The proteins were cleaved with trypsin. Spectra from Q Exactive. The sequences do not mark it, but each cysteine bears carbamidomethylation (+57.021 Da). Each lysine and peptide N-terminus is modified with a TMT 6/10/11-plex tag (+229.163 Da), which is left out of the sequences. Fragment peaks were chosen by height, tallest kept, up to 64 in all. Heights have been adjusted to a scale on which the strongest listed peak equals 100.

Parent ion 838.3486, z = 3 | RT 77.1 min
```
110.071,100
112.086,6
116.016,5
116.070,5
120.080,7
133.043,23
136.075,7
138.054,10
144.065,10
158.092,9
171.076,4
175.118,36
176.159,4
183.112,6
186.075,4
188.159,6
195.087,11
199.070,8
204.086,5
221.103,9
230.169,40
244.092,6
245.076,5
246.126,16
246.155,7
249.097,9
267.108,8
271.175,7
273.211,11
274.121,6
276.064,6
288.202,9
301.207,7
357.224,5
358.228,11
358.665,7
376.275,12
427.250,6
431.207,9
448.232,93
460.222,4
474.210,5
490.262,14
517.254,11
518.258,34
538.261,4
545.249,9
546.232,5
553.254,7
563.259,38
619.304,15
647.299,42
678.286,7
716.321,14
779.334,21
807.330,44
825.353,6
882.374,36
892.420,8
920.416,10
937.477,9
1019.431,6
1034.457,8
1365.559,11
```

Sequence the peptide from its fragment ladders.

The precursor appears at m/z 838.3486 with charge 3+; its neutral mass is 2512.024 Da.

y series, read from the C-terminus, starting from water plus a proton (19.018):
y1 175.118: +156.100 = R
y2 288.202: +113.084 = L/I
y3 448.232: +160.030 = C(+57.02)
y4 563.259: +115.027 = possibly D
y5 678.286: +115.027 = D
y6 825.353: +147.067 = F
y7 882.374: +57.021 = G
y8 1019.431: +137.057 = H
Beyond the last y ion, up to the whole peptide (MH+): 1493.60 = an unread stretch

Starting from a proton (1.007), the b series reads from the N-terminus:
b1 301.207: +300.200 = A with the terminal +229.16
b2 358.228: +57.021 = G
b3 518.258: +160.030 = C(+57.02)
b4 647.299: +129.041 = E
b5 807.330: +160.031 = C(+57.02)
b6 920.416: +113.086 = L/I
b7 1034.457: +114.041 = N
b? 1365.559: +331.102 = an unread stretch

From b 1365.559, y 1019.431 and the neutral mass: 129.05 = E

Together the steps give AGCECLN[331.102 Da]EHGFD[115.027 Da]CLR, with each open stretch written as its mass. Read L as L or I.

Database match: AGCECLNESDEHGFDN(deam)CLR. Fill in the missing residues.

331.102 = ESD (calculated 331.102)
115.027 = N(deam) (calculated 115.027)
The whole peptide comes to 2512.026 Da, against 2512.024 measured.

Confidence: 0.99
Explained peaks: immonium H = 110.071, immonium R-NH3 = 112.086, immonium F = 120.080, immonium C(cam) = 133.043, y1-NH3+ = 158.092, y1+ = 175.118, internal HG = 195.087, whole tag = 230.169, internal NE = 244.092, internal DE = 245.076, internal CL-CO = 246.126, internal EH-H2O = 249.097, internal EH = 267.108, y2-NH3+ = 271.175, a1+ = 273.211, internal CL = 274.121, internal N(deam)C = 276.064, y2+ = 288.202, b1+ = 301.207, b2+ = 358.228, y3-NH3+ = 431.207, y3+ = 448.232, a3+ = 490.262, b3+ = 518.258, y4-H2O+ = 545.249, y4-NH3+ = 546.232, y4+ = 563.259, a4+ = 619.304, b4+ = 647.299, y5+ = 678.286, a5+ = 779.334, b5+ = 807.330, y6+ = 825.353, y7+ = 882.374, a6+ = 892.420, b6+ = 920.416, y8+ = 1019.431, b7+ = 1034.457, b10+ = 1365.559